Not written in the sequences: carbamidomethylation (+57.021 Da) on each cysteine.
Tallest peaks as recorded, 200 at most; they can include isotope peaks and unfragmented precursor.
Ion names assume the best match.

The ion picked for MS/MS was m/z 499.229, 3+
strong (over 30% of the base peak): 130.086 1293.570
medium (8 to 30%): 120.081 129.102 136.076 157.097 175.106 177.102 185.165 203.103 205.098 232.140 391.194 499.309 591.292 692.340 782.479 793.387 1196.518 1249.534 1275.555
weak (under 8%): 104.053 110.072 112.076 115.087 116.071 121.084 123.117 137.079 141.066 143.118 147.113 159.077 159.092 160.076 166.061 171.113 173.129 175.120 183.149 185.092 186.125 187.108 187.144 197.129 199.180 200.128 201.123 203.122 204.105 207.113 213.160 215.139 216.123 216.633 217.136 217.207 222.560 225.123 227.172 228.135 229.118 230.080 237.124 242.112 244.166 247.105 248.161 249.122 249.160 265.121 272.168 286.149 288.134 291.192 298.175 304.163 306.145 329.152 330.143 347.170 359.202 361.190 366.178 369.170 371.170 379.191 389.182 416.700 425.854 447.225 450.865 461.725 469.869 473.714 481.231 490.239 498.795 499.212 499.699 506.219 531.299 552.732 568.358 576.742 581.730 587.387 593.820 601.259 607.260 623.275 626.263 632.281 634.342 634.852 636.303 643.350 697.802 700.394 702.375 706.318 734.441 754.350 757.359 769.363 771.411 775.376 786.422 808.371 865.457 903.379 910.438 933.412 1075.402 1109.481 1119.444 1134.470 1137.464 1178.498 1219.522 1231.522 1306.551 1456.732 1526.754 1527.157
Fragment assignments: nothing assigned
Proposed peptides: no peptide assigned

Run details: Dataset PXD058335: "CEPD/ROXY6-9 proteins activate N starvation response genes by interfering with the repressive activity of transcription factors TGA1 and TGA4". Biological source: Arabidopsis thaliana. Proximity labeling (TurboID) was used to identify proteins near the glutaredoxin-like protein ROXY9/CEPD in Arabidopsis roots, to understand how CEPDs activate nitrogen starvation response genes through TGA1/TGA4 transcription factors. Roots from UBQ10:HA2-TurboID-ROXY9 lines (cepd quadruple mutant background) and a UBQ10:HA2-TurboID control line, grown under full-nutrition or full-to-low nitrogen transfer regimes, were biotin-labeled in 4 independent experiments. Protease: trypsin. The instrument in this experiment was Q Exactive HF. Fragment peaks have been charge-reduced to 1+ wherever their charge could be determined.